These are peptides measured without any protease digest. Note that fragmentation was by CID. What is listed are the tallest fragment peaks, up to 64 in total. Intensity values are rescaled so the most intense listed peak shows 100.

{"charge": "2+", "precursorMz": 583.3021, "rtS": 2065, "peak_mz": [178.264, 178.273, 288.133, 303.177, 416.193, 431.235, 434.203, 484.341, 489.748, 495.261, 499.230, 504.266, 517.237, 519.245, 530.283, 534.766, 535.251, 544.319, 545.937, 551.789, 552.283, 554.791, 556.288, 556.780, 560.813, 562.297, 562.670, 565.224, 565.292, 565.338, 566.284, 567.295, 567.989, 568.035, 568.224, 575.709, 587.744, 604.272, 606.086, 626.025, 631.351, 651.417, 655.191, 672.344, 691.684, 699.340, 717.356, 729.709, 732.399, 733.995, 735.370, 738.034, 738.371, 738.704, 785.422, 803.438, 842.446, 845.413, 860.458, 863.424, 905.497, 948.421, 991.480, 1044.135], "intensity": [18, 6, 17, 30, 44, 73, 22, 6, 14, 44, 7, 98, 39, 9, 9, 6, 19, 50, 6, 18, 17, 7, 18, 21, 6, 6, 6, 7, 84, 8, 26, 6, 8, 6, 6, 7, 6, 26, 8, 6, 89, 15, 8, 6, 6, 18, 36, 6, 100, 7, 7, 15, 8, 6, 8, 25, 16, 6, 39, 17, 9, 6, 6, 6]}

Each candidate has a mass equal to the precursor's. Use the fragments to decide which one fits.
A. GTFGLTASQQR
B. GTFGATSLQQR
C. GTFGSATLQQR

B

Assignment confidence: 99%
What each peak is:
y2+	303.18
y3+	431.24
y4+	544.32
y5+	631.35
y6+	732.40
y7+	803.44
y8+	860.46
y9++	504.27
y10++	554.79
b5+	434.20
b6+	535.25
b8+	735.37
b9+	863.42
b10+	991.48
y7-H2O+	785.42
y8-H2O+	842.45
y9-H2O++	495.26
b3-H2O+	288.13
b5-H2O+	416.19
b6-H2O+	517.24
b7-H2O+	604.27
b8-H2O+	717.36
b9-H2O+	845.41